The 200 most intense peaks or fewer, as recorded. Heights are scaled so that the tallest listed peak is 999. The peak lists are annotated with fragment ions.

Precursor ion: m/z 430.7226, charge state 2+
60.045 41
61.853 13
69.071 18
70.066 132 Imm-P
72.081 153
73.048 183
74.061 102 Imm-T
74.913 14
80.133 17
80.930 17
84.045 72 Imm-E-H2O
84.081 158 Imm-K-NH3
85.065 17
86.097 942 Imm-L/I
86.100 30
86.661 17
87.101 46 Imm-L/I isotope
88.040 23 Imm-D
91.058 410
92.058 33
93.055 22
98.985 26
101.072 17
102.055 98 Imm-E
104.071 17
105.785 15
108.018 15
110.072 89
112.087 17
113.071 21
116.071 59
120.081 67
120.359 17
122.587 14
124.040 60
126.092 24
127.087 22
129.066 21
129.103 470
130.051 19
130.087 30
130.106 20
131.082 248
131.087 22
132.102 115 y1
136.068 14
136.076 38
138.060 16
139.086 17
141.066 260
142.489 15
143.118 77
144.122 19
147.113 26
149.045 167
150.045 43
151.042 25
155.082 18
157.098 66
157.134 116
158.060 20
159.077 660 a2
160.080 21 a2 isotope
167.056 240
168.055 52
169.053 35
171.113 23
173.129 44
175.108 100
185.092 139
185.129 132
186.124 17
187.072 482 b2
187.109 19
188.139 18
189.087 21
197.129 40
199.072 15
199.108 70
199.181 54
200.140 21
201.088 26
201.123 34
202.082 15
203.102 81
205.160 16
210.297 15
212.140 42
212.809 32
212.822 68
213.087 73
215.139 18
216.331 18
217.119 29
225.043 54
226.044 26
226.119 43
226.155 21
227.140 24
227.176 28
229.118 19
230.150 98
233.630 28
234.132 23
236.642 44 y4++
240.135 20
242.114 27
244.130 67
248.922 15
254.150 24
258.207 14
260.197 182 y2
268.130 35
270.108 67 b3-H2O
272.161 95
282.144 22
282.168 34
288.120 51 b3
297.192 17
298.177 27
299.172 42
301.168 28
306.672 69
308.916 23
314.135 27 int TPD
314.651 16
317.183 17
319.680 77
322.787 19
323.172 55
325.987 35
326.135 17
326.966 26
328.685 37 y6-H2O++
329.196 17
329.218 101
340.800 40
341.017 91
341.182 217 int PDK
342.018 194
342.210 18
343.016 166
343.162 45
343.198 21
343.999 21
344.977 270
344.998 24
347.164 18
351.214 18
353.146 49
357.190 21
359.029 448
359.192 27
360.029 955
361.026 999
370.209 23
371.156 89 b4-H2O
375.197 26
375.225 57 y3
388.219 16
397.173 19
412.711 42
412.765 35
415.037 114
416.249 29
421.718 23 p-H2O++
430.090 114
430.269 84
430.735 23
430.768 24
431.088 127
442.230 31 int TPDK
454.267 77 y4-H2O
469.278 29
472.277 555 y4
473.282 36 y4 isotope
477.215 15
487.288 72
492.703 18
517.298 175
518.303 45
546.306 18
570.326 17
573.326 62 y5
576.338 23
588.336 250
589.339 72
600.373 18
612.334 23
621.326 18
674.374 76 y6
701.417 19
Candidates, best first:
1. GETTPDKL [confident]
Mods: none; Chemical formula: C36H61N9O15; Error: +2.2 ppm; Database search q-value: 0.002; Source protein: NADH dehydrogenase [ubiquinone] flavoprotein 2, mitochondrial (NDUFV2, P19404); Position in protein: 161-168; Taxon: Homo sapiens; Observed mass: 859.431 Da

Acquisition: Material from Homo sapiens was analysed. Conditions of this sample: strain: HAP1; material: cultured cells; extract: HLA class I immunopeptides (W6/32 immunoprecipitation). Prep note: protease digestion skipped. Fragmentation by HCD; spectra measured on Q Exactive HF.